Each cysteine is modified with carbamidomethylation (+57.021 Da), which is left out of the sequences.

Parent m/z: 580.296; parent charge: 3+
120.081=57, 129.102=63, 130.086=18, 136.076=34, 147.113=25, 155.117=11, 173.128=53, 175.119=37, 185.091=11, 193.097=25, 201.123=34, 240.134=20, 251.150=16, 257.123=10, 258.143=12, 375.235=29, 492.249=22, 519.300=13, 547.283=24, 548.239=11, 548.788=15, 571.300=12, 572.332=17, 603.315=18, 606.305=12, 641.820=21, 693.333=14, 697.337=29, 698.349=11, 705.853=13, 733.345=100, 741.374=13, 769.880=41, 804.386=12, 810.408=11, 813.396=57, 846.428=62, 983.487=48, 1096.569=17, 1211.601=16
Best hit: LSGAQADLHIGEGDSIR [high, 99%]
Modified residues: none
Calculated monoisotopic mass: 1737.8646 Da
Explained intensity: 67%
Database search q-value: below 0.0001
Organism: Mus musculus
Order not shown by the fragments: G11-E12, G13-D14, S15-I16
Peak identities: 733.345 (y7) | 846.428 (y8) | 813.396 (y16++) | 173.128 (a2) | 983.487 (y9) | 769.880 (y15++) | 175.119 (y1) | 201.123 (b2) | 697.337 (y13-NH3++) | 375.235 (y3) | 547.283 (y5) | 492.249 (y9++) | 641.820 (y12++) | 240.134 (b3-H2O) | 1096.569 (y10) | 251.150 (internal LH) | 1211.601 (y11) | 548.788 (y10++) | 741.374 (y14++) | 705.853 (y13++) | 804.386 (y16-H2O++) | 606.305 (y11++) | 258.143 (b3) | 257.123 (internal GAQ)

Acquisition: In terms of species, the sample is from Mus musculus. Experimental condition: strain: C57BL/6; material: jejunum enterocytes. The sample was digested using trypsin. Fragmentation | HCD.